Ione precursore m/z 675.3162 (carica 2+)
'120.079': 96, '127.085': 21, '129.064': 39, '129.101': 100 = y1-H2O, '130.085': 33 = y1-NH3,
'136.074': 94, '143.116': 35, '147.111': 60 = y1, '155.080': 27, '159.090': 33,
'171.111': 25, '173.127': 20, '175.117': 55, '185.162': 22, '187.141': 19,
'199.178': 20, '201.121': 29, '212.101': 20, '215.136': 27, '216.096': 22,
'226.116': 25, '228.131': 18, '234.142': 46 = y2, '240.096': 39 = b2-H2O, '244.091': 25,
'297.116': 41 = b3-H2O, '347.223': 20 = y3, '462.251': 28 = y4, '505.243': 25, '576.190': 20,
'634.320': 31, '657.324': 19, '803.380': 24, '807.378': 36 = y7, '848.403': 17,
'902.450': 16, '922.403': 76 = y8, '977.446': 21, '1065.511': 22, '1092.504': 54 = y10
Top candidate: EQGLDCEIDISK
Assignment confidence: 0.99
Molecular formula: C55H92N14O23S
Calculated mass: 1348.6180 Da
Mass error: -0.1 ppm
Share of listed intensity explained: 38%
Neutral mass: 1348.618 Da

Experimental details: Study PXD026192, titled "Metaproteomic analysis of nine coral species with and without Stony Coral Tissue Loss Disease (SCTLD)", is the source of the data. Recorded for this sample: organism: Meandrina meandrites; material: coral nubbin (tissue with skeleton). Digestion enzyme: trypsin. The data come from Orbitrap Fusion Lumos.